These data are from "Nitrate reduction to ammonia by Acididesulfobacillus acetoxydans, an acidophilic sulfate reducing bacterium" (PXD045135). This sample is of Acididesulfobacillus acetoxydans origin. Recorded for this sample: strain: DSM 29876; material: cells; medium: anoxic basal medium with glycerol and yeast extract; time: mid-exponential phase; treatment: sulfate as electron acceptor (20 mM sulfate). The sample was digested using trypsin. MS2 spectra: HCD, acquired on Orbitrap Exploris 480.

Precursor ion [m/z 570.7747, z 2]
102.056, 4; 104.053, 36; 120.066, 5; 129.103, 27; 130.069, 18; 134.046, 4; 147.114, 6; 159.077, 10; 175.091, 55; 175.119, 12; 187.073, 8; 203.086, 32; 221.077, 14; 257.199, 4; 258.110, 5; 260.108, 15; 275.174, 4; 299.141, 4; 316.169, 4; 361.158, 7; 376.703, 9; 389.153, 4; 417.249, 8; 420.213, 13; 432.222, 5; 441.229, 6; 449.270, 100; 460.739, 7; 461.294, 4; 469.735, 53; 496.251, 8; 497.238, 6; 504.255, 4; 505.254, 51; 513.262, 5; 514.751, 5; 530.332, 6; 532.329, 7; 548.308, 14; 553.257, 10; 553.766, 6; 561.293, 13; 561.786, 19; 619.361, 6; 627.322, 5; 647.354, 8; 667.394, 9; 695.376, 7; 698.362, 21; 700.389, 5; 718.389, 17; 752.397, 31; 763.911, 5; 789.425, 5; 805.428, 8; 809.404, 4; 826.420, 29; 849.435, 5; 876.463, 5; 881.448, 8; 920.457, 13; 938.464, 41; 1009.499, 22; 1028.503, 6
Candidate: MAGEGFKKASD
Probability correct: 0.99
Modified residues: none | Chemical formula: C48H77N13O17S | Calculated monoisotopic mass: 1139.5281 Da | Precursor error: +5.9 ppm | Source protein: 3-methyl-2-oxobutanoate hydroxymethyltransferase (panB, A0A8S0VW86) | Position in protein: 289-299 | Neutral mass: 1139.535 Da
Peak annotations:
175.091	a2
469.735	y9++
505.254	y10++
938.464	y9
104.053	immonium M
203.086	b2
752.397	y7
1009.499	y10
260.108	b3
221.077	y2
548.308	y5
420.213	y4
159.077	int(AS)
376.703	y7++
496.251	y10-H2O++
881.448	y8
460.739	b9++
695.376	y6
361.158	a4
441.229	y8++
849.435	b8
432.222	y8-H2O++
389.153	b4
102.056	immonium E
257.199	int(KK)
134.046	y1
504.255	b10++
Likely also present: EGASQHLAAGAK (2+), giving y1 147.114, b2 187.073, b3 258.110, y3 275.174, y5 417.249, y6 530.332, y7 667.394